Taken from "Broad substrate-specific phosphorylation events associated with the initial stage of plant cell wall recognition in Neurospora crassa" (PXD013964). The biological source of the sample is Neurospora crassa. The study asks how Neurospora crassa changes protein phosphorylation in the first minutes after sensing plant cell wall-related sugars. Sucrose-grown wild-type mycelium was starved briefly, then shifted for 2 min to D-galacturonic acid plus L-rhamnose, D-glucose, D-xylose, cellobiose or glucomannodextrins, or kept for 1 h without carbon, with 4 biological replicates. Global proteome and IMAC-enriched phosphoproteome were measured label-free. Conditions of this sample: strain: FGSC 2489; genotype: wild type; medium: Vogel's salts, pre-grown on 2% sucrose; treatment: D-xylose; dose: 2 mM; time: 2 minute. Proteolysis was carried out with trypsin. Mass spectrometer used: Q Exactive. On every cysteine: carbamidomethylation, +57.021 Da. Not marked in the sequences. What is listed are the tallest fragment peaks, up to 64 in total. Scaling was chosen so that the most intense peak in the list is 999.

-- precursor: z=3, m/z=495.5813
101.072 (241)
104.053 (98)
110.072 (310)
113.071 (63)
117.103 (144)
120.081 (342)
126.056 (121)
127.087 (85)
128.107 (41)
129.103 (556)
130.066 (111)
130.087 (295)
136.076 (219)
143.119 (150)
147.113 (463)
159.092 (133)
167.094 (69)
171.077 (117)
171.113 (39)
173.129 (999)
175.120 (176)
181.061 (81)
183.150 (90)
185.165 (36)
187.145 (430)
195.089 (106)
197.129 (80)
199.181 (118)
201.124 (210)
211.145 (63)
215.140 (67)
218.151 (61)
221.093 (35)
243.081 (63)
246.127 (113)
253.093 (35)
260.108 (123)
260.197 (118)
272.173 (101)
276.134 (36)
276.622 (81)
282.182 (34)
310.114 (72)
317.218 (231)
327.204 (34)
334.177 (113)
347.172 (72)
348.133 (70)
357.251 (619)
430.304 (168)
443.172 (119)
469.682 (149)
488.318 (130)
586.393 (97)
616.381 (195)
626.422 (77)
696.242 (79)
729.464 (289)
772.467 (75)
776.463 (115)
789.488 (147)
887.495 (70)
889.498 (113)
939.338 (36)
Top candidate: QSGMGHDWGVIGLK (very high)
Modifications: none | Formula: C65H101N19O19S | Calculated mass: 1483.7242 Da | Precursor mass error: -1.4 ppm | Matched intensity: 34% | Bonds covered: 7 of 13 | Protein's organism: Neurospora crassa | Precursor neutral mass: 1483.722 Da | Residues the ladder does not order: Q1-H6, G9-V10
Peak annotations: [(101.07, "a1"), (104.05, "imm(M)"), (110.07, "imm(H)"), (129.10, "y1-H2O"), (130.09, "y1-NH3"), (147.11, "y1"), (159.09, "imm(W)"), (260.20, "y2"), (310.11, "internal GHD"), (317.22, "y3"), (327.20, "internal GVIG"), (348.13, "b7-H2O 2+"), (430.30, "y4"), (443.17, "b5-H2O"), (469.68, "b9-H2O 2+"), (586.39, "y6"), (696.24, "b7-NH3"), (772.47, "y7"), (887.50, "y8"), (939.34, "b9-NH3")]